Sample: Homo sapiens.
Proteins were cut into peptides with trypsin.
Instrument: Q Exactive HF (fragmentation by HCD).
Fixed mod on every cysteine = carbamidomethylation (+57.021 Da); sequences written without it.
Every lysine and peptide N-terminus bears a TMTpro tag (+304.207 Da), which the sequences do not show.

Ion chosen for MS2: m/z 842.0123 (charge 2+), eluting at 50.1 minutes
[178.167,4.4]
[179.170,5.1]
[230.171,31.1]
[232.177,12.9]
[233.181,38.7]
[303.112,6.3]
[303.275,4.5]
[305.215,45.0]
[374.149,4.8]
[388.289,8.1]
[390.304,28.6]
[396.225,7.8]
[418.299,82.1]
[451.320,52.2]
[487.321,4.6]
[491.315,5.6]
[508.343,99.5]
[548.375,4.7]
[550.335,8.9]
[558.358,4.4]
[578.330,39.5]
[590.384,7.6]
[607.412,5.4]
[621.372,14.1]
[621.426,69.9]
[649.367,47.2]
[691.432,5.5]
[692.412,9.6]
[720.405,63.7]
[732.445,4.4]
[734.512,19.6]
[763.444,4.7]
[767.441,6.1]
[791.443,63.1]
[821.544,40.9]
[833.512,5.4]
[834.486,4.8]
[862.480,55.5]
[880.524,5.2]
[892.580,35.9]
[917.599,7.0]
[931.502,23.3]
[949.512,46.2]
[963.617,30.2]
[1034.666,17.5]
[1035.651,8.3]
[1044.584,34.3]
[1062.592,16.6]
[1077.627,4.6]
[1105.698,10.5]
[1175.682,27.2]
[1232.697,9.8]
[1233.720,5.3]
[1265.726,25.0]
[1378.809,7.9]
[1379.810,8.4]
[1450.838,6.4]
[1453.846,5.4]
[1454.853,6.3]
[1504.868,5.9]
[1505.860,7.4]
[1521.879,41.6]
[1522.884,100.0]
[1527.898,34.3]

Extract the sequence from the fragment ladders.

The precursor is at m/z 842.0123, its charge is 2+, and its neutral mass is 1682.010 Da.

y fragments, read from the C-terminus, starting with one water and one proton (19.018):
y1 451.320: +432.302 = K(+304.21)
y2 508.343: +57.023 = G
y3 621.426: +113.083 = L/I
y4 734.512: +113.086 = L/I
y5 821.544: +87.032 = S
y6 892.580: +71.036 = A
y7 963.617: +71.037 = A
y9 1105.698: +142.081 = tentatively A + A
y10 1265.726: +160.028 = C(+57.02)
The last y ion falls 417.29 short of MH+, which corresponds to L/I with the terminal +304.21

b series, N-terminal end first, starting from the mass of a proton (1.007):
b1 418.299: +417.292 = L/I with the terminal +304.21
b2 578.330: +160.031 = C(+57.02)
b3 649.367: +71.037 = A
b4 720.405: +71.038 = A
b5 791.443: +71.038 = A
b6 862.480: +71.037 = A
b7 949.512: +87.032 = S
b8 1062.592: +113.080 = L/I
b9 1175.682: +113.090 = L/I
b10 1232.697: +57.015 = G
Going from the last b ion to the whole peptide (MH+ minus water): 432.31 = K(+304.21)

Peptide match LCAAAASILGK; calc. mass 1682.005 Da. The mass differences alone cannot distinguish L from I.

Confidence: 99%
Assignments:
y2: 508.343
b1: 418.299
y3: 621.426
b4: 720.405
b5: 791.443
b6: 862.480
y1: 451.320
b3: 649.367
b7: 949.512
intact tag: 305.215
y5: 821.544
b2: 578.330
y6: 892.580
b8-H2O: 1044.584
y7: 963.617
a1: 390.304
b9: 1175.682
y10: 1265.726
b7-H2O: 931.502
y4: 734.512
b8: 1062.592
a3: 621.372
y9: 1105.698
b10: 1232.697
a4: 692.412
a2: 550.335
int. CAA: 303.112
y2-NH3: 491.315
int. CAAA: 374.149
a6: 834.486
a5: 763.444